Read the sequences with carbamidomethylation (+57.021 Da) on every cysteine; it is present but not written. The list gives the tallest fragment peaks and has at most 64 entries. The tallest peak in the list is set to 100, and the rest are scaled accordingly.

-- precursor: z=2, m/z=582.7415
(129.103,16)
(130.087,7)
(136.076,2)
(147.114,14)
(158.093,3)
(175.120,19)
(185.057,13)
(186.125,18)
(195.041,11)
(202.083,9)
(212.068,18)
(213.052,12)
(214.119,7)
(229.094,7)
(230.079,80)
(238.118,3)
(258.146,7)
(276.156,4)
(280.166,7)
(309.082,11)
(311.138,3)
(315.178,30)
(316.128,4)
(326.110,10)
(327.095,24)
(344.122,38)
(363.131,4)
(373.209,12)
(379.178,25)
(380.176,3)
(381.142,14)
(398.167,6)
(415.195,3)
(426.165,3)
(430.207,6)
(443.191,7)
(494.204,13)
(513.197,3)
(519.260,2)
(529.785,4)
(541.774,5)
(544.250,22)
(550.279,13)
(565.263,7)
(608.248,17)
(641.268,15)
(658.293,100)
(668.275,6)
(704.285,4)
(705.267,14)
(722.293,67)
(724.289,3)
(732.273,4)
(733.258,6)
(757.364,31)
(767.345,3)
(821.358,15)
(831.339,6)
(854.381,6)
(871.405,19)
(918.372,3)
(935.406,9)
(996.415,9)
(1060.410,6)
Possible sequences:
#1 DNNVNNDGM[Oxidation]R, very strong, 99%
Modified residues: oxidation on M9; Elemental formula: C42H69N17O20S; Precursor error: +5.1 ppm; Bonds covered: 7 of 9; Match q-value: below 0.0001; Neutral mass: 1163.468 Da
Assignments: 158.09 -> y1-NH3+, 175.12 -> y1+, 186.13 -> internal NV-CO, 202.08 -> a2+, 212.07 -> b2-H2O+, 213.05 -> b2-NH3+, 214.12 -> internal NV, 229.09 -> internal NN, 230.08 -> b2+, 315.18 -> y3-CH4SO+, 316.13 -> a3+, 326.11 -> b3-H2O+, 327.10 -> b3-NH3+, 344.12 -> b3+, 379.18 -> y3+, 415.20 -> a4+, 426.17 -> b4-NH3+, 430.21 -> y4-CH4SO+, 443.19 -> b4+, 494.20 -> y4+, 544.25 -> y5-CH4SO+, 608.25 -> y5+, 658.29 -> y6-CH4SO+, 704.29 -> y6-H2O+, 705.27 -> y6-NH3+, 722.29 -> y6+, 757.36 -> y7-CH4SO+, 821.36 -> y7+, 871.41 -> y8-CH4SO+, 918.37 -> y8-NH3+, 935.41 -> y8+

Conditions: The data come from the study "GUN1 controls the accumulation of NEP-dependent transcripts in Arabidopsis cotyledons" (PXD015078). Organism(s): Arabidopsis thaliana. Experimental condition: strain: Col-0; genotype: wild type; material: seedlings (cotyledons); treatment: lincomycin; time: 6 days after sowing; extract: soluble protein fraction. Proteins were digested with trypsin. Note that the instrument was Q Exactive.